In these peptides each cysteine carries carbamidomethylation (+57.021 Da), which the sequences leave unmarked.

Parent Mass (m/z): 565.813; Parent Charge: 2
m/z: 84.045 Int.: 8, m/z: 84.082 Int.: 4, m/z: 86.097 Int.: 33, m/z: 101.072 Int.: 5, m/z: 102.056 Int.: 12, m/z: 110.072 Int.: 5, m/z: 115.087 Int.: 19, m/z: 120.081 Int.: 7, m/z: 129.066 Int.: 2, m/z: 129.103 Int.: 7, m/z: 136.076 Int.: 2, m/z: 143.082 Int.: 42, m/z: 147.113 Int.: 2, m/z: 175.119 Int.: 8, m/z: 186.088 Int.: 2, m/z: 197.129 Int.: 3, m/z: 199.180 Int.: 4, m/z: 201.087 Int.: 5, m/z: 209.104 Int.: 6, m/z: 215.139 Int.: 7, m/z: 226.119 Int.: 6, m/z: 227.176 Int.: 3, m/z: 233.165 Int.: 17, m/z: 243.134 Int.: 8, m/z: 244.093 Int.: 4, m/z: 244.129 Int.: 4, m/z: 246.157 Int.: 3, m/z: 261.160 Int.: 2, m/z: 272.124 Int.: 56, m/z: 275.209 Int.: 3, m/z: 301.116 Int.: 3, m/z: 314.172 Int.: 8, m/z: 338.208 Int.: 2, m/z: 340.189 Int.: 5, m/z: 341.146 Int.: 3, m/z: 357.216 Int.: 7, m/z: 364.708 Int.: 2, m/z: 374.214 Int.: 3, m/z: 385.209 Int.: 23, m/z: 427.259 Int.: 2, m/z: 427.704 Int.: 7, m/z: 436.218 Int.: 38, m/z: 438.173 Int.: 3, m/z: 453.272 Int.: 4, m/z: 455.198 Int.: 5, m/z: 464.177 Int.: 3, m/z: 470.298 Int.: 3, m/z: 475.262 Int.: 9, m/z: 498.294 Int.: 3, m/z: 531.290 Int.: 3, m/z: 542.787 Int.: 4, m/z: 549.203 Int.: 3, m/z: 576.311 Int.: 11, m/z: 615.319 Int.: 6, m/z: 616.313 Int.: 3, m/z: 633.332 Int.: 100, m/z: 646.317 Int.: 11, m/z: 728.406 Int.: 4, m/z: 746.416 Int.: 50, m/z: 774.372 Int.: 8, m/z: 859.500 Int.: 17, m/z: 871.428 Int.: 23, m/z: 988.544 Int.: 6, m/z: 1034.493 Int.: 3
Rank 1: AAELLGTTQAR
Confidence: firm
Modifications: none; Elemental formula: C47H83N15O17; Theoretical neutral mass: 1129.6091 Da; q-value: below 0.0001; From protein: Helix-turn-helix domain-containing protein (GPY51_13130, A0A6L9JPJ9); Location: 48-58; Measured neutral mass: 1129.611 Da; Order not shown by the fragments: none
Assigned peaks:
mz,ion
633.33,y6
272.12,b3
746.42,y7
143.08,b2
86.10,imm. L/I
385.21,b4
115.09,a2
859.50,y8
102.06,imm. E
576.31,y5
475.26,y4
243.13,int(EL)
84.05,imm. E-18
175.12,y1
314.17,int(AEL)
357.22,a4
215.14,int(EL-28)
615.32,y6-18
988.54,y9
201.09,int(AE)
101.07,imm. Q
244.13,a3
199.18,int(LL-28)
728.41,y7-18
374.21,y3
470.30,a5
246.16,y2
616.31,y6-18 13C
227.18,int(LL)
498.29,b5
364.71,y7-18^2
427.26,int(AELL)
Likely interfering peptide: FIPQDVQER [z=2] - b2 261.16, y4 531.29, y5 646.32, y6 774.37, y7 871.43

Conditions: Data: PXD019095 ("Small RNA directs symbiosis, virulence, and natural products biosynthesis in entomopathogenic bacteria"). The sample comes from Photorhabdus laumondii. For digestion, trypsin was used. The peptides were measured on Q Exactive.